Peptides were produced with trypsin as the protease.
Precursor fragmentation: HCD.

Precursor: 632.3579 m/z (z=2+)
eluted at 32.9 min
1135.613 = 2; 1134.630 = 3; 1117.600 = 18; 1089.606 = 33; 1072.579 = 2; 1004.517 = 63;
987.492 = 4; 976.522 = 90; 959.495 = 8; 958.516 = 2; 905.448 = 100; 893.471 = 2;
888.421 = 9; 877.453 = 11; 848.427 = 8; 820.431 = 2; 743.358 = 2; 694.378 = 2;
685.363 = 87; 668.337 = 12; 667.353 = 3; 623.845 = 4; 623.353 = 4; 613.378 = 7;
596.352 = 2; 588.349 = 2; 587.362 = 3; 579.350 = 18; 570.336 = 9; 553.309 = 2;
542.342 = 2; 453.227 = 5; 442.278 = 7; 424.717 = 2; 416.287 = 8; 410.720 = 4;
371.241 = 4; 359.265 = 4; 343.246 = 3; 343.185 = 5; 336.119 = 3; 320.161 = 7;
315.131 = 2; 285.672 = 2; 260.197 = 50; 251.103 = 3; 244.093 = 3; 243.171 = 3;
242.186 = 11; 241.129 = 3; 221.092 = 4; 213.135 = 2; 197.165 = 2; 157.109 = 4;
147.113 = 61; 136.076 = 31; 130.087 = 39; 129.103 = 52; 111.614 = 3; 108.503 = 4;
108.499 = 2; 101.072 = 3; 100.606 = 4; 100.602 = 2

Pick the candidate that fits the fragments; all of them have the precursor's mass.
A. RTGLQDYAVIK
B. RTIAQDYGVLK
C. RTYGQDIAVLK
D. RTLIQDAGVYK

The answer is B.

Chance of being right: 99%
What each peak is: 101.07 -> Q immonium, 129.10 -> y1-H2O, 130.09 -> y1-NH3, 136.08 -> Y immonium, 147.11 -> y1, 221.09 -> internal-YG, 241.13 -> b2-NH3, 242.19 -> y2-H2O, 243.17 -> y2-NH3, 244.09 -> internal-QD, 260.20 -> y2, 285.67 -> b5++, 315.13 -> internal-AQD, 320.16 -> internal-YGV, 336.12 -> internal-DYG, 343.19 -> b6++, 343.25 -> a3, 359.27 -> y3, 371.24 -> b3, 416.29 -> y4, 424.72 -> b7++, 442.28 -> b4, 453.23 -> b8++, 542.34 -> a5, 553.31 -> b5-NH3, 570.34 -> b5, 579.35 -> y5, 623.35 -> precursor-H2O++, 623.85 -> precursor-NH3++, 667.35 -> b6-H2O, 668.34 -> b6-NH3, 685.36 -> b6, 694.38 -> y6, 820.43 -> a7, 848.43 -> b7, 877.45 -> a8, 888.42 -> b8-NH3, 893.47 -> y8, 905.45 -> b8, 976.52 -> a9, 987.49 -> b9-NH3, 1004.52 -> b9, 1089.61 -> a10, 1117.60 -> b10